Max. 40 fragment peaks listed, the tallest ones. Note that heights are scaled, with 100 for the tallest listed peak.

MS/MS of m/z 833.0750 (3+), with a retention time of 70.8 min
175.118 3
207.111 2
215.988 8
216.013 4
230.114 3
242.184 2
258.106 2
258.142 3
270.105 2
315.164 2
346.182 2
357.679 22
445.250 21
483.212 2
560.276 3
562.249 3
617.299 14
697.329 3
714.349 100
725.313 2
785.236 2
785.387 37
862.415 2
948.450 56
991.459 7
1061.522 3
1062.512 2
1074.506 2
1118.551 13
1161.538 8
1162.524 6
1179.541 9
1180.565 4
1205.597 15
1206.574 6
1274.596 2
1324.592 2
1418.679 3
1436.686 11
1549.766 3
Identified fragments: 714.35 y7 | 948.45 y9 | 785.39 y8 | 357.68 y7^2 | 445.25 y4 | 1205.60 y12 | 617.30 y6 | 1118.55 y11 | 1436.69 b13 | 1179.54 b10 | 1161.54 b10-H2O | 991.46 b8 | 1162.52 b10-NH3 | 175.12 y1 | 1418.68 b13-H2O | 1061.52 y10 | 560.28 y5 | 697.33 y7-NH3 | 1549.77 b14 | 258.14 int ISG | 230.11 int QE-CO | 1074.51 b9-H2O | 346.18 y3 | 242.18 b2 | 270.11 int PGD | 258.11 int QE
Proposed peptides:
* IKVDDYQETSISGIYAPGDVNGR: high, 99%
Mods: none; Molecular formula: C108H169N29O39; Theoretical neutral mass: 2496.2132 Da; Precursor mass error: -4.0 ppm; Matched intensity: 89%; Protein match: Dihydrolipoyl dehydrogenase (lpdA, A0AAX1K1Q3); Organism: Streptococcus mutans; Residues the ladder does not order: I1-K2, V3-E8, T9-S10, N21-G22

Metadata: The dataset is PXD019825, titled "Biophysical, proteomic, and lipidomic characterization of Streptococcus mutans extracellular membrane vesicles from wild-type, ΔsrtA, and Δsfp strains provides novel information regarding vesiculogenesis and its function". The sample material stems from Streptococcus mutans serotype C. Sample conditions: material: cytoplasmic membrane; medium: Terleckyj defined medium; genotype: srtA deletion. Proteolytic enzyme: trypsin. MS used: Q Exactive HF.